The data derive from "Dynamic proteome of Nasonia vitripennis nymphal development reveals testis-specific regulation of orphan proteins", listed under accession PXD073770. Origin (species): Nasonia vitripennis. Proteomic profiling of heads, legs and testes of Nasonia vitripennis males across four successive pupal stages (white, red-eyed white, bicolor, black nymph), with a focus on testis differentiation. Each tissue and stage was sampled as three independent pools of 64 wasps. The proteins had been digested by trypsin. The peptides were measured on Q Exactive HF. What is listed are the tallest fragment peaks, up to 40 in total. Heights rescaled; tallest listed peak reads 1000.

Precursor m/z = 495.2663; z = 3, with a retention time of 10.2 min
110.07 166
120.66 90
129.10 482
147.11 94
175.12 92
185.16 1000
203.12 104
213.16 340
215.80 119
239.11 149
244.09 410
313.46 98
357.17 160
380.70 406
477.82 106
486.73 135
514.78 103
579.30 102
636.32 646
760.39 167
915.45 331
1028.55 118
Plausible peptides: {"VINEISSSHKQNK": 0.90}
Formula: C62H106N20O22
Calculated monoisotopic mass: 1482.7791 Da
Matched intensity: 73%
Cleavages seen: 5 of 12
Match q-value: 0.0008
Source protein: Xaa-Pro aminopeptidase ApepP (100115136, A0A7M7G1Z4)
Organism: Nasonia vitripennis
Annotated peaks: [(147.11, "y1"), (915.45, "y8"), (1028.55, "y9"), (514.78, "y9++"), (579.30, "y10++"), (636.32, "y11++"), (213.16, "b2"), (129.10, "y1-H2O"), (185.16, "a2"), (244.09, "int NE"), (357.17, "int INE"), (110.07, "immonium H")]